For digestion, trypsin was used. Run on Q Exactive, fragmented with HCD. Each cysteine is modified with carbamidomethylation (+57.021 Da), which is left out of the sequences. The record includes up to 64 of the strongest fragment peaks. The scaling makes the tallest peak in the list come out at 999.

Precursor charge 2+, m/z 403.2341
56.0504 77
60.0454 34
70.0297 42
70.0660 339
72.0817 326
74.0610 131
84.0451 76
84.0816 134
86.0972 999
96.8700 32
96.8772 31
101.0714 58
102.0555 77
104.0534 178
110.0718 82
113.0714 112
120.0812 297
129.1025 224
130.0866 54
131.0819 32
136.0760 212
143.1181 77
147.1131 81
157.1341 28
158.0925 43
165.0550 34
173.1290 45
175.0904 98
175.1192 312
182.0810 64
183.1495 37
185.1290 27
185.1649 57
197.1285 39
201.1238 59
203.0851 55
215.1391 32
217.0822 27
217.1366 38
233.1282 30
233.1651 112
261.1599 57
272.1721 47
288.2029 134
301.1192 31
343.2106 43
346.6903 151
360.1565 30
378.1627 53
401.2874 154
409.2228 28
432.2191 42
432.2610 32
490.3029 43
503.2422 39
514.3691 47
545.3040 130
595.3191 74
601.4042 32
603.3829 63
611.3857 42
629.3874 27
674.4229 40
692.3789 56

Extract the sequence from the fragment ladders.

Precursor (2+) at m/z 403.2341: neutral mass 804.454 Da.

The y ions, taken from the C-terminus, build up from water plus a proton (19.018):
y1 175.1192: +156.1014 = R
y2 288.2029: +113.0837 = L/I
y4 490.3029: +202.1000 = a gap consistent with T + T
y5 603.3829: +113.0800 = L/I
y6 674.4229: +71.0400 = A
From the last y ion up to MH+: 131.04 = M

Partial sequence: MAL{202.1000}LR. Read L as L or I.

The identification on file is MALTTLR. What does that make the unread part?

TT weighs 202.095, for the gap of 202.1000.
Its calculated mass is 804.453 Da, and the precursor gives 804.454.

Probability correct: 98%
Matched peaks: {"74.0610": "immonium T", "86.0972": "immonium L/I", "104.0534": "immonium M", "158.0925": "y1-NH3", "175.0904": "a2", "175.1192": "y1", "203.0851": "b2", "288.2029": "y2", "490.3029": "y4", "603.3829": "y5", "674.4229": "y6"}